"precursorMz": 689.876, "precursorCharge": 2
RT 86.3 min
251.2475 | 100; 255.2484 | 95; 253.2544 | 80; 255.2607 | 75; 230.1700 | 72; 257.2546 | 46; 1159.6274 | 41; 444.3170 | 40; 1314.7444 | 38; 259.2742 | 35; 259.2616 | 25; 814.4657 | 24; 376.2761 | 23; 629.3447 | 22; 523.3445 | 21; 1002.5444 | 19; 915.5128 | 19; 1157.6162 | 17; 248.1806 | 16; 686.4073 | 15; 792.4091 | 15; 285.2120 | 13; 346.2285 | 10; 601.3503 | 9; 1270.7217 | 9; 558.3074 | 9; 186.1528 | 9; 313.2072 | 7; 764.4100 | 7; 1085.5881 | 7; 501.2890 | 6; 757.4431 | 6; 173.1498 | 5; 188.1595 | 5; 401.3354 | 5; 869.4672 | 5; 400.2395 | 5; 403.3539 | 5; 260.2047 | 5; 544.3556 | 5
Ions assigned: y1 +K(tmt) = 376.2761; y2 +F = 523.3445; y3 +Y = 686.4073; y4 +A = 757.4431; y5 +G = 814.4657; y6 +T = 915.5128; y7 +S = 1002.5444; b2-CH4SO = 400.2395; b3-CH4SO = 501.2890; b4-CH4SO = 558.3074; b5-CH4SO = 629.3447; b6-CH4SO = 792.4091; intact tag = 230.1700
Top candidate: (tmt)-M(ox)STGAYFK(tmt) (probable)
Formula: C57[13C]8H101N11[15N]2O17S
Calculated mass: 1377.7368 Da
Explained intensity: 26%
Backbone bonds with an ion: 7 of 7
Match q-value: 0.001
Protein: Vitellogenin domain-containing protein (MGAL_10B068583, A0A8B6DJL7)

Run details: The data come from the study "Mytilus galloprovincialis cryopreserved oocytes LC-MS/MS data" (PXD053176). Biological source: Mytilus galloprovincialis. Conditions of this sample: material: oocytes; multiplexed conditions: seawater control, DMSO 1.5 M, ethylene glycol 1.5 M, each cryoprotectant with flash freezing or monitored slow freezing; fraction: 7. Digestion was done with trypsin. What were the spectra measured on? LTQ Orbitrap Elite.